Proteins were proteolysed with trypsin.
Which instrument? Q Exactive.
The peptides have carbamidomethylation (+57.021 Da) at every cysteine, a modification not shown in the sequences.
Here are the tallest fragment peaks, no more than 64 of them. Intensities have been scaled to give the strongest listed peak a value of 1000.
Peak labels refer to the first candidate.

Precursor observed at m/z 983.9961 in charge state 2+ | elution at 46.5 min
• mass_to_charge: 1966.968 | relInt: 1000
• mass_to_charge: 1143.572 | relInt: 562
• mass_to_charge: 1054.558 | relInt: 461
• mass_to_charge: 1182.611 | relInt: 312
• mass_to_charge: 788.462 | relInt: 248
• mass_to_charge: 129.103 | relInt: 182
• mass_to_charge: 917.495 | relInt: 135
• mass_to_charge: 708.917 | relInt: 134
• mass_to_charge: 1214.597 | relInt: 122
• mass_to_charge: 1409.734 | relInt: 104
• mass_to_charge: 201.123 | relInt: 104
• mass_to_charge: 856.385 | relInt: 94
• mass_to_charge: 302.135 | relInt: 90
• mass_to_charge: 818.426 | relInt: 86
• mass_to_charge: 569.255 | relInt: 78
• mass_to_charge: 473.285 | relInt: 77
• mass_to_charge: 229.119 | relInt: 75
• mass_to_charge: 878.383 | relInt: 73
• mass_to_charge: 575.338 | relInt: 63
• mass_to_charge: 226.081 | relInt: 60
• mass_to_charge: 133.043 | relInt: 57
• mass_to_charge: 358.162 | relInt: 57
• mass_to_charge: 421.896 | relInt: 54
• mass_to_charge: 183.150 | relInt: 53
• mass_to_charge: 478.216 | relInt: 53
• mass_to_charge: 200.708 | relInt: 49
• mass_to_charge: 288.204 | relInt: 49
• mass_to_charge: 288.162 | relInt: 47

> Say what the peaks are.
| m/z | ion |
|---|---|
| 288.204 | y2 +LR |
| 473.285 | y4 +AN |
| 788.462 | y7 +TTL |
| 917.495 | y8 +E |
| 1054.558 | y9 +H |
| 1182.611 | y10 +Q |
| 1409.734 | y12 +NI |
| 229.119 | b2 +DL |
| 358.162 | b3 +E |
| 201.123 | a2 |

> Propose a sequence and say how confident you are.
DLEEANIQHETTLANLR (99%)